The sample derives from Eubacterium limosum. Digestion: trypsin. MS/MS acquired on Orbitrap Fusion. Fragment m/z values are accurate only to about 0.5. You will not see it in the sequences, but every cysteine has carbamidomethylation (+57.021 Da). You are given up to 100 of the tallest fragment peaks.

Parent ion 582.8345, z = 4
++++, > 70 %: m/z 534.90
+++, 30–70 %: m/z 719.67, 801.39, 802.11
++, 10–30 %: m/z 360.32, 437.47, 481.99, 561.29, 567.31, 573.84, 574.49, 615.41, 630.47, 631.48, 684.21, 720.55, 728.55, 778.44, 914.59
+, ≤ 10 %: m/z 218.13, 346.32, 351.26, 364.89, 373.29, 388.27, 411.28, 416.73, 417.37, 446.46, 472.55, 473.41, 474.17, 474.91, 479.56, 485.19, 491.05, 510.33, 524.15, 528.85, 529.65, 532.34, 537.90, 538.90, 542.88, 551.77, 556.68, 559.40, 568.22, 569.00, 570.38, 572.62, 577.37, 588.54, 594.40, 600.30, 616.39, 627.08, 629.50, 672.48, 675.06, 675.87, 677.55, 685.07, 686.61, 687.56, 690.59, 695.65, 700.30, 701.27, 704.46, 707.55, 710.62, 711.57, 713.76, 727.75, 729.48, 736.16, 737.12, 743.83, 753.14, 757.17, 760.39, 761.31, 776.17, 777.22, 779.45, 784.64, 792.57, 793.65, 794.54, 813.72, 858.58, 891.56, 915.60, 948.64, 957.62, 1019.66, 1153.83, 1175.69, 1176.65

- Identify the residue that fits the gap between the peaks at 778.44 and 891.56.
  Difference 113.12, in line with leucine or isoleucine (L/I) (residue mass 113.08).

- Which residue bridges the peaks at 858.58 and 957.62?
  For a gap of 99.04, the match is valine (V), with residue mass 99.07.

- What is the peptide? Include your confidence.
  TAIGSFGGSLANVPVVDLGTIVIK
Confidence: 0.99

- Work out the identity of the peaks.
  b10++ (446.46), b11++ (481.99), y6 (630.47), y6 iso1 (631.48), y13++ (684.21), y14-H2O++ (710.62), y14++ (719.67), b9 (778.44), b9 iso1 (779.45), b17++ (793.65), y8 (858.58), b10 (891.56), y9 (957.62), y11 (1153.83), b13 (1175.69), b13 iso1 (1176.65)

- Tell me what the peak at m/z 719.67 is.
  That's y14++ at m/z 719.67, in other words the last 14 residues (ANVPVVDLGTIVIK), charge 2+.

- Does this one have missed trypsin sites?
  No missed cleavages.

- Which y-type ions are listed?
  y6, y8, y9, y11, y13 and y14.

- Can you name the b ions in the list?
  b9, b10, b11, b13 and b17.